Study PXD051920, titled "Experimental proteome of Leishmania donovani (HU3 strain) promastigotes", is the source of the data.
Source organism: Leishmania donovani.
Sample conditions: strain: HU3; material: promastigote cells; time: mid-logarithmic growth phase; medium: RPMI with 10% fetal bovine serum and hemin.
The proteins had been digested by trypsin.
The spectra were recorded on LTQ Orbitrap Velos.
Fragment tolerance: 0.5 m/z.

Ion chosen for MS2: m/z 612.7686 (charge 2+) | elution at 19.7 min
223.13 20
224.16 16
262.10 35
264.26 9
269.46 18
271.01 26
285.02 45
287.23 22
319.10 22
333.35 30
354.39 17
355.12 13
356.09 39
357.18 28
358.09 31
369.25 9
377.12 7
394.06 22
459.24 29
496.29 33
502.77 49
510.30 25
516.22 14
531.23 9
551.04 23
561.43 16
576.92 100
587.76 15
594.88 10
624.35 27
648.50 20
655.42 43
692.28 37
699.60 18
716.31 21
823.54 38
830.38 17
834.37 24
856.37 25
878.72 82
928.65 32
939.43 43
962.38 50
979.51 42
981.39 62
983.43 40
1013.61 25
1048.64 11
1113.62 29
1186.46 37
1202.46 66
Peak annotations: 878.72 (y8) | 979.51 (y9) | 692.28 (b7) | 262.10 (y2) | 459.24 (y4-NH3) | 319.10 (a4) | 648.50 (y6) | 830.38 (b9-H2O) | 516.22 (y5-NH3) | 377.12 (y3)
Candidate peptides: {"SASTTEDGVDDK": "secure"}
Chemical formula: C47H77N13O25; Theoretical neutral mass: 1223.5154 Da; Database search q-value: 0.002; Neutral mass: 1223.523 Da